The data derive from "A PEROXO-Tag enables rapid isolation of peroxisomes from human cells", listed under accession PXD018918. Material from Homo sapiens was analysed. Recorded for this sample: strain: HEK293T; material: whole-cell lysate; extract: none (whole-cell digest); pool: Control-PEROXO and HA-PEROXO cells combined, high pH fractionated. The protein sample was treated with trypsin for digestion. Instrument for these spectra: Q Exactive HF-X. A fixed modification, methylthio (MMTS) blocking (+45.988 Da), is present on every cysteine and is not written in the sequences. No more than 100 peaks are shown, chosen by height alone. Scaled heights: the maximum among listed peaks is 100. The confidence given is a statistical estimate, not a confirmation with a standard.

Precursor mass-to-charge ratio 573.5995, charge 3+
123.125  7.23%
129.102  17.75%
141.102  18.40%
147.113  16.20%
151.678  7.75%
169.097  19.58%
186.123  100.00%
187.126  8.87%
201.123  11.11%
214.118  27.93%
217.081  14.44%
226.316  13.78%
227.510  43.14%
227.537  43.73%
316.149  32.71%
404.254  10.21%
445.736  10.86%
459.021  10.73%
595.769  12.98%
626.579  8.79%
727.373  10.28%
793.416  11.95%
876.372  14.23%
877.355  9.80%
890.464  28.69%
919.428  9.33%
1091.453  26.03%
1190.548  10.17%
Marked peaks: 186.123: a2, 316.149: internal VTD, 214.118: b2, 1091.453: y10, 129.102: y1-H2O, 147.113: y1, 217.081: internal TD, 876.372: y8, 595.769: y11(2+), 201.123: internal VT, 727.373: y7, 404.254: y4, 1190.548: y11, 187.126: a2 iso1
Potential peptides:
* NVTDVVNTCHDAGISK	90%
Molecular formula: C69H115N21O26S2
Calculated monoisotopic mass: 1717.7764 Da
Share of listed intensity explained: 56%
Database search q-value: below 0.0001
Protein match: RNA-splicing ligase RtcB homolog (RTCB, Q9Y3I0)
Residues: 477-492
Taxon: Homo sapiens
Precursor neutral mass: 1717.777 Da
Residues the ladder does not order: N1-V2, T3-V5, N7-T8, H10-A12, G13-S15